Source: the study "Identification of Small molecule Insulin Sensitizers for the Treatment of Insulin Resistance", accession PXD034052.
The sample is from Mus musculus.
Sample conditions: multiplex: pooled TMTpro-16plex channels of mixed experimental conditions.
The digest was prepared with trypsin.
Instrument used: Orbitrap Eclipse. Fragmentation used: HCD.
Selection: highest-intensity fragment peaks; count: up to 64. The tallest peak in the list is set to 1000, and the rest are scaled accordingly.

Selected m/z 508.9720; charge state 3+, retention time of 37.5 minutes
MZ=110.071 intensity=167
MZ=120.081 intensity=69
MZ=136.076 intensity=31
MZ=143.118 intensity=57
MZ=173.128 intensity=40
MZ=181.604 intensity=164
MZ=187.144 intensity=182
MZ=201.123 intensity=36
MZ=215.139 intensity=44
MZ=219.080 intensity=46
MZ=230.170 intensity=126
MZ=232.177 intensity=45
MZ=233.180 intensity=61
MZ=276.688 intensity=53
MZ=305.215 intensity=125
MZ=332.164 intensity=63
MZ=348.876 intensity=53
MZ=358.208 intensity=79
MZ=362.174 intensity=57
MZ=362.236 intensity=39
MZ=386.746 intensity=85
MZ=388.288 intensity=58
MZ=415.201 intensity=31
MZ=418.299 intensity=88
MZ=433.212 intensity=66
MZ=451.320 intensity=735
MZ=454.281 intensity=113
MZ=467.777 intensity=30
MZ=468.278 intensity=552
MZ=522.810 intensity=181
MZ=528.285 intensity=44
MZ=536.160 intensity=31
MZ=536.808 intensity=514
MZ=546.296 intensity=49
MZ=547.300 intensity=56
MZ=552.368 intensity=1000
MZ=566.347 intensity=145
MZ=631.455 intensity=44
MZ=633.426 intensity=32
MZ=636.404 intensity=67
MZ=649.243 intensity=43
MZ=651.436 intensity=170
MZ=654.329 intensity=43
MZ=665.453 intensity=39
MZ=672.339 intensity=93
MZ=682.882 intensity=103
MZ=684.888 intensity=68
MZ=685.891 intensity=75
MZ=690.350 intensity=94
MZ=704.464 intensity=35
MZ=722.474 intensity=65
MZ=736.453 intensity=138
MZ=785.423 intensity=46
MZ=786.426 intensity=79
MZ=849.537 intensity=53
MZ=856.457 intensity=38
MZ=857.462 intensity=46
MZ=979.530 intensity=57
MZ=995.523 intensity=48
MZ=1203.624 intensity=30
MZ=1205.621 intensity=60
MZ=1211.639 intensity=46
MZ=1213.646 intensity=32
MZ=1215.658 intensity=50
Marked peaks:
451.320 y1 +K[TMTpro]
552.368 y2 +T
276.688 y2++
651.436 y3 +V
722.474 y4 +A
215.139 b2 +TL
362.174 b3 +M[Oxidation]
433.212 b4 +A
546.296 b5 +L
690.350 b7 +GS
633.426 y3-H2O
704.464 y4-H2O
415.201 b4-H2O
528.285 b5-H2O
672.339 b7-H2O
785.423 b8-H2O
856.457 b9-H2O
187.144 a2
173.128 internal SL-CO
201.123 internal SL
219.080 internal M[Oxidation]A
332.164 internal LM[Oxidation]A
305.215 cleaved tag
Peptide matches:
1. TLM[Oxidation]ALGSLAVTK[TMTpro] (0.99)
Modifications: oxidation on M3 and a TMTpro tag on K12
Calculated monoisotopic mass: 1523.8918 Da
Bond coverage: 9 of 11
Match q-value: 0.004
Source protein: Transgelin (Tagln, P37804)
Residues: 129-140
Species: Mus musculus